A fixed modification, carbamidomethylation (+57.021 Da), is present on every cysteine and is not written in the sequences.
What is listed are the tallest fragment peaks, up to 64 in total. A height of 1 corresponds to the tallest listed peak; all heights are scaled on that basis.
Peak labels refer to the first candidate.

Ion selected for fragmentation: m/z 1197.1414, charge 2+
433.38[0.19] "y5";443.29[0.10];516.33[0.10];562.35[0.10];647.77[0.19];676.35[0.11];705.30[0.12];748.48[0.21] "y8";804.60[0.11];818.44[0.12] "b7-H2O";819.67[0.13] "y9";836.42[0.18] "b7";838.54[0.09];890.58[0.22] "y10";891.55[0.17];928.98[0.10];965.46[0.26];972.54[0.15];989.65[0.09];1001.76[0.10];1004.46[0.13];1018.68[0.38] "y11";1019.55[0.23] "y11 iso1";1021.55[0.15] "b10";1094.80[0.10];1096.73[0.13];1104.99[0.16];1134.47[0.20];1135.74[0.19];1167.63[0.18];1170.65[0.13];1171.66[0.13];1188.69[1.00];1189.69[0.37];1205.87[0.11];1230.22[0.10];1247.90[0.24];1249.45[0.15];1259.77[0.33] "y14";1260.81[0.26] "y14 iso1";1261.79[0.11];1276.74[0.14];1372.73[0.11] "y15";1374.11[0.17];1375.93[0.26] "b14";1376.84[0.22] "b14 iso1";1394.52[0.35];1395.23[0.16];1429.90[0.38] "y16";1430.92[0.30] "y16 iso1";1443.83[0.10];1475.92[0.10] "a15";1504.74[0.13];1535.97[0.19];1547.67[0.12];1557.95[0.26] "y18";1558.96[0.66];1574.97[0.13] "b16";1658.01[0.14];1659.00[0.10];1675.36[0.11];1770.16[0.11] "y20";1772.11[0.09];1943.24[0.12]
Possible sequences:
  MYDTIIVGAGLAGLQAATTLSAAGK (firm)
Mods: none | Formula: C105H177N27O34S | Theoretical neutral mass: 2392.2672 Da | Share of listed intensity explained: 35% | Cleavages seen: 10 of 24 | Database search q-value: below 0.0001 | Source protein: Amine oxidase (H641_05123, U1FBD3) | Position in protein: 1-25 | Neutral mass: 2392.268 Da

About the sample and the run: Organism of origin: Cutibacterium granulosum DSM 20700. Proteolysis was carried out with trypsin. The mass spectrometer used was Orbitrap Fusion Lumos, with CID as the fragmentation method. Low-resolution MS/MS; allow 0.5 m/z on fragment masses.